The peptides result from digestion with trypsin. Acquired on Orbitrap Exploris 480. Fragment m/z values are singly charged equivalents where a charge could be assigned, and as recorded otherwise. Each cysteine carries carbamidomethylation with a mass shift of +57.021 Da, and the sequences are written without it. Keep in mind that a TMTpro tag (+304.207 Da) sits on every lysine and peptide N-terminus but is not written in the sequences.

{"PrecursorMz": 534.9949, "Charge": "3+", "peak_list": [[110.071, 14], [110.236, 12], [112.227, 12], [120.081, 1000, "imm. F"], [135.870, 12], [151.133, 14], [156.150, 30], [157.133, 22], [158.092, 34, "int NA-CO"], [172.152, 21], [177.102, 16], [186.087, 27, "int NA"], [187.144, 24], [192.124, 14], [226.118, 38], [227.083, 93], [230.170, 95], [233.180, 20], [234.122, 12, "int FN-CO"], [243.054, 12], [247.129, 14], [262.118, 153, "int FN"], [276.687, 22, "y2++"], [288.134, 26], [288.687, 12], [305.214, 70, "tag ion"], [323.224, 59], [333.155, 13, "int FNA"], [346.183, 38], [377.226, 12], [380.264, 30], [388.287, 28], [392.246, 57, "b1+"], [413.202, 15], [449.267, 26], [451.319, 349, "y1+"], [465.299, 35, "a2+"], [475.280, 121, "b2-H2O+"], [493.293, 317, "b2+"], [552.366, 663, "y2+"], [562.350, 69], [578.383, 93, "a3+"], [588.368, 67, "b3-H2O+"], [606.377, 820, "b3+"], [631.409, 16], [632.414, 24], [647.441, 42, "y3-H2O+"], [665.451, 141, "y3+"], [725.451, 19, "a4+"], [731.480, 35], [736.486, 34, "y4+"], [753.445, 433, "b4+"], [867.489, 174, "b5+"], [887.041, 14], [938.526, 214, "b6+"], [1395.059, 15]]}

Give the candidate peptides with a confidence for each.
STLFNALTK
Reliability: high

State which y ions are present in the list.
y1, y2, y3 and y4.

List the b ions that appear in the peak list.
b1, b2, b3, b4, b5 and b6.

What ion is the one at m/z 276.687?
m/z 276.687 is identified as y2++, representing the last 2 residues (TK), charge 2+.